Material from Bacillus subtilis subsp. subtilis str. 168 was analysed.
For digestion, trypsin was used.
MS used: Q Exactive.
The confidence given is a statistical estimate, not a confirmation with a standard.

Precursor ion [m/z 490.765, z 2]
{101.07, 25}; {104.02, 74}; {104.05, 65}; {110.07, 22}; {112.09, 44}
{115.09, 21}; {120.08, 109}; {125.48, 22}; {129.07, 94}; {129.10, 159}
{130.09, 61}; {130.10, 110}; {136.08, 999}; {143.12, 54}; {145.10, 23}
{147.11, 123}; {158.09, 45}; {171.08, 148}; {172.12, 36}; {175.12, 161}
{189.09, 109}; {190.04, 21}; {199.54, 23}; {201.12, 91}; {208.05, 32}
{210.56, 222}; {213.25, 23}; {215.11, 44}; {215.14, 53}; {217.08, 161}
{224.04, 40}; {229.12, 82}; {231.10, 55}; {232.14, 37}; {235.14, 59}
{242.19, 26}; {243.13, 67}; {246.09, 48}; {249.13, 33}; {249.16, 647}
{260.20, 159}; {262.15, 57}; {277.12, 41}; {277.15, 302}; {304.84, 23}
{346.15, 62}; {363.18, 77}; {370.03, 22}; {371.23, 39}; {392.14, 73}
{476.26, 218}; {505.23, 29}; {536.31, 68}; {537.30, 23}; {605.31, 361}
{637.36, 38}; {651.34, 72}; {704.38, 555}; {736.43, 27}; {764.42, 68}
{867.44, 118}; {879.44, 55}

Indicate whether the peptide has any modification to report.
No modifications to list.

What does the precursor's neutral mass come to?
979.515 Da, obtained as 2 × (m/z − 1.00728).

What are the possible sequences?
1) LYVEIMGR (prob. 0.99)

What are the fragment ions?
104.05: M immonium
112.09: R-NH3 immonium
136.08: Y immonium
158.09: y1-NH3
175.12: y1
201.12: internal VE-CO
215.11: y2-NH3
215.14: internal EI-CO
229.12: internal VE
232.14: y2
243.13: internal EI
249.16: a2
277.15: b2
346.15: y3-NH3
363.18: y3
476.26: y4
605.31: y5
704.38: y6
867.44: y7